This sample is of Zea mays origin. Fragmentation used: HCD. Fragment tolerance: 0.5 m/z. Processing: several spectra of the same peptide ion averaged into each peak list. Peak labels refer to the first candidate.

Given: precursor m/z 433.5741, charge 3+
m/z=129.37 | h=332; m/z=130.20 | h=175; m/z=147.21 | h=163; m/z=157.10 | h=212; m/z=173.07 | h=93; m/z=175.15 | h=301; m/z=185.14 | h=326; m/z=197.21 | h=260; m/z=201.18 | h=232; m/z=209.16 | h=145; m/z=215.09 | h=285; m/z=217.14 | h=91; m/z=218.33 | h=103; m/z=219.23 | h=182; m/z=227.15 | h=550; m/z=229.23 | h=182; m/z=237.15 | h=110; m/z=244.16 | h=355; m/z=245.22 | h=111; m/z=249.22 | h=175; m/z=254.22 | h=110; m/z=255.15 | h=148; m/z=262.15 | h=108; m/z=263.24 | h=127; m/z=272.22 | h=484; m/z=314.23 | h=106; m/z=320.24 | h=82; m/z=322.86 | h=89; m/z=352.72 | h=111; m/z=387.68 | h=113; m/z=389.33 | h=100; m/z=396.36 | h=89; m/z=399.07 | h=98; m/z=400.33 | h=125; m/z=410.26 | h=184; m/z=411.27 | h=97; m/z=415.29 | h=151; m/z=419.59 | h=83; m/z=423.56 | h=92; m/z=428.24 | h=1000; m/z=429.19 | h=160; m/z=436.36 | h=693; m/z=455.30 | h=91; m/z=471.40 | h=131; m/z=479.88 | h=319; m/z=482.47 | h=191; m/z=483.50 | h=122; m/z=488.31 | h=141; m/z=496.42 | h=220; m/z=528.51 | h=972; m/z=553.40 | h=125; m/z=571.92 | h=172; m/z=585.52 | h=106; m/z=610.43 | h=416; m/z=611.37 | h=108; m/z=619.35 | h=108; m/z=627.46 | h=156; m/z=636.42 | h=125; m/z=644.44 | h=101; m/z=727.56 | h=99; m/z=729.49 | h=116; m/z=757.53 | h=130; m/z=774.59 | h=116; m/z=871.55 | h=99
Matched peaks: y1 175.15, y2 272.22, y6 627.46, y6^2 314.23, y7^2 387.68, y9^2 479.88, y10^2 528.51, b2 244.16, b5^2 263.24, y1-H2O 157.10, y2-H2O 254.22, y2-NH3 255.15, b2-NH3 227.15, b4-H2O or y3-H2O 410.26, y3 or b4 428.24, b9^2 or y8^2 436.36, y8 or b9 871.55
Proposed sequence: SRPSPFGAARPR, probability 0.99
Monoisotopic mass: 1297.7004 Da